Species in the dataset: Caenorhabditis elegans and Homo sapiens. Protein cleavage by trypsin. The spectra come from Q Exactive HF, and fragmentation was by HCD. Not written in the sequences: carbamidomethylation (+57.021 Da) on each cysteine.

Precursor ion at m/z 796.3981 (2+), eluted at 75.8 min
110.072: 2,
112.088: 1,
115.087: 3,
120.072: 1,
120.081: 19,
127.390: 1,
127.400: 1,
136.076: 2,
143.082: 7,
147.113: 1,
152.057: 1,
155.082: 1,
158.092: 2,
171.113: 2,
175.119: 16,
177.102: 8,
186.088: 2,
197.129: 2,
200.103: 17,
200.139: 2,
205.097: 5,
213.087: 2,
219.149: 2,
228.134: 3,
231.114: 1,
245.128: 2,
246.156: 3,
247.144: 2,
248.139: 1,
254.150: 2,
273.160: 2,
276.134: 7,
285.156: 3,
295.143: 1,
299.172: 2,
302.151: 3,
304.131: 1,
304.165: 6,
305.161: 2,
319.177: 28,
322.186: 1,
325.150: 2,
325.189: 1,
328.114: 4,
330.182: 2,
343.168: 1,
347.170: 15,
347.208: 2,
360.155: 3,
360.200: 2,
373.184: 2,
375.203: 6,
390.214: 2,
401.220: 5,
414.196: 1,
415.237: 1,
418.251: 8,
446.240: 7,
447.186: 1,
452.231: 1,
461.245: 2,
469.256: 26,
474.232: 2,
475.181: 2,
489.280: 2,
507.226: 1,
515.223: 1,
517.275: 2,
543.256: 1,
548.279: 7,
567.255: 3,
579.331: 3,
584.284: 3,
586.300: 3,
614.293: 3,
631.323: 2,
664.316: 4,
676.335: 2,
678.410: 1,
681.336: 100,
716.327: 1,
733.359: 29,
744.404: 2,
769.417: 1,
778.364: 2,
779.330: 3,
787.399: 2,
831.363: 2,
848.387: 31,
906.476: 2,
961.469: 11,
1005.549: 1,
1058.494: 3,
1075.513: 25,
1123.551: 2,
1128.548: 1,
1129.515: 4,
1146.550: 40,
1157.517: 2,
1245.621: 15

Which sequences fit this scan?
AAGFVANIDGQSTNAR [99%]

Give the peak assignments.
y(1) at 175.12 | y(2) at 246.16 | y(3) at 360.20 | y(4) at 461.25 | y(5) at 548.28 | y(6) at 676.34 | y(7) at 733.36 | y(8) at 848.39 | y(9) at 961.47 | y(10) at 1075.51 | y(11) at 1146.55 | y(12) at 1245.62 | b(2) at 143.08 | b(3) at 200.10 | b(4) at 347.17 | b(5) at 446.24 | b(6) at 517.28 | b(7) at 631.32 | b(8) at 744.40 | y(1)-17 at 158.09 | y(7)-17 at 716.33 | y(8)-17 at 831.36 | y(10)-17 at 1058.49 | y(11)-18 at 1128.55 | y(11)-17 at 1129.52 | b(7)-17 at 614.29 | a(2) at 115.09 | a(4) at 319.18 | a(6) at 489.28 | VA internal at 171.11 | GF-28 internal at 177.10 | AN internal at 186.09 | NI-28 internal at 200.14 | GF internal at 205.10 | FV-28 internal at 219.15 | NI internal at 228.13 | FV internal at 247.14 | AGF internal at 276.13 | VAN internal at 285.16 | ANI internal at 299.17 | GFV internal at 304.17 | AGFV internal at 375.20 | ANID internal at 414.20 | imm. R-17 at 112.09 | imm. F at 120.08

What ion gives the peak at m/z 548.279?
That peak, m/z 548.279, is y(5): the last 5 residues (STNAR), charge 1+.

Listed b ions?
b2, b3, b4, b5, b6, b7 and b8.